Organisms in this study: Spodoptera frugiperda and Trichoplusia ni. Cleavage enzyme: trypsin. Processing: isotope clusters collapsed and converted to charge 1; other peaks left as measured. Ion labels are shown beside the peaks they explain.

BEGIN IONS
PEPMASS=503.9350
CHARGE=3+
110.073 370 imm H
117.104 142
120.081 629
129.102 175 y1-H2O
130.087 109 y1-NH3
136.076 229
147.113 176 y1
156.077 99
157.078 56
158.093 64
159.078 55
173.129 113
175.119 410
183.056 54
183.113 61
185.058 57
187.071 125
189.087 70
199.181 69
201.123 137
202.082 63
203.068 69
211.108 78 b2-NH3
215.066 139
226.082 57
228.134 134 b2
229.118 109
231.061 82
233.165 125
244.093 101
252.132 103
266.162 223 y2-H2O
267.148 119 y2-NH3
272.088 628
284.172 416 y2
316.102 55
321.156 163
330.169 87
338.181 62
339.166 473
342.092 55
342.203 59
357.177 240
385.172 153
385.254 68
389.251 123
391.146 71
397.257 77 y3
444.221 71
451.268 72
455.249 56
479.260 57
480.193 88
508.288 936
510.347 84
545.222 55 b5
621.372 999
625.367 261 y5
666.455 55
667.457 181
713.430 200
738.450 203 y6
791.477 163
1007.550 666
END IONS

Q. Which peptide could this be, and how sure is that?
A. VQDDSNLLDLIHK
Assignment confidence: confident, 99%

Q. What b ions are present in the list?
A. b2 and b5.

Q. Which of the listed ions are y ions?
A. y1, y2, y3, y5 and y6.

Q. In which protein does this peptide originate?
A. SFRICE_014205 (SFRICE_014205, A0A2H1VMP9, Spodoptera frugiperda), residues 1681 to 1693 (shared; other genes: 1).

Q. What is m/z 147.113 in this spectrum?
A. The signal at m/z 147.113 corresponds to y1, namely the last residue (K), charge 1+.